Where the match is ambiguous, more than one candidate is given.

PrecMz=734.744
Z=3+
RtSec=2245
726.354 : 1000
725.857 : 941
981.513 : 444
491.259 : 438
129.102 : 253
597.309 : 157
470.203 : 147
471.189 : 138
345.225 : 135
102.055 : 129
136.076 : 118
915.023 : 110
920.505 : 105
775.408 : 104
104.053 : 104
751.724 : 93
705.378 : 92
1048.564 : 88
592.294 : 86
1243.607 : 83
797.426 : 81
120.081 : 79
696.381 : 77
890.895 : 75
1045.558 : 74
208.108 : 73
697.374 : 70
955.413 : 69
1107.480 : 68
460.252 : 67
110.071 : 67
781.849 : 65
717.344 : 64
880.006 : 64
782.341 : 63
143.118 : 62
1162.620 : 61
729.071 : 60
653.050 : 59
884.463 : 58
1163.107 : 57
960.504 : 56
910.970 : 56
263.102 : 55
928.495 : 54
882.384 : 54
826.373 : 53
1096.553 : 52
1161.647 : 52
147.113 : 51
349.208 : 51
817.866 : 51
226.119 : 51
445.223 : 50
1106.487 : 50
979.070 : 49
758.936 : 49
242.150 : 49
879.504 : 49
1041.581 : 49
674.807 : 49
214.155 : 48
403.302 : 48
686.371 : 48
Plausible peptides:
#1 MNKAQLIELIQSKLGADTTK (0.99)
PTMs: none
Elemental formula: C95H168N26O31S
Calculated monoisotopic mass: 2201.2090 Da
Share of listed intensity explained: 22%
Bond coverage: 12 of 19
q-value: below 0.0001
Species: Akkermansia muciniphila
Measured neutral mass: 2201.210 Da
Order not fixed by the main ion series: M1-N2, Q5-L6, I7-E8, S12-K13, G15-D17
Ions assigned: immonium E 102.055 | immonium M 104.053 | y1-H2O 129.102 | y1 147.113 | y3 349.208 | b4 445.223 | y6 592.294 | y18(3+) 653.050 | b6 686.371 | y7 705.378 | p-NH3(3+) 729.071 | y14(2+) 758.936 | y16(2+) 879.504 | y16(2+) isotope 880.006 | y17(2+) 915.023 | y9 920.505 | b8 928.495 | y18(2+) 979.070 | b9 1041.581 | y10 1048.564 | y11 1161.647

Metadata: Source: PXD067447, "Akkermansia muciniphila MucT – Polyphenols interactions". Sample organism: Akkermansia muciniphila ATCC BAA-835. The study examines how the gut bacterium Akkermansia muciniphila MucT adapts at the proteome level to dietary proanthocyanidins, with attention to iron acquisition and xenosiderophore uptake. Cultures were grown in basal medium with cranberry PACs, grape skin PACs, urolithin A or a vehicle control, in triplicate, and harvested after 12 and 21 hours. Sample details: strain: MucT (ATCC BAA-835); material: cells; medium: basal medium; treatment: vehicle control; time: 21 h. The protease here was trypsin. The instrument in this experiment was Orbitrap Exploris 480; ions were fragmented by HCD.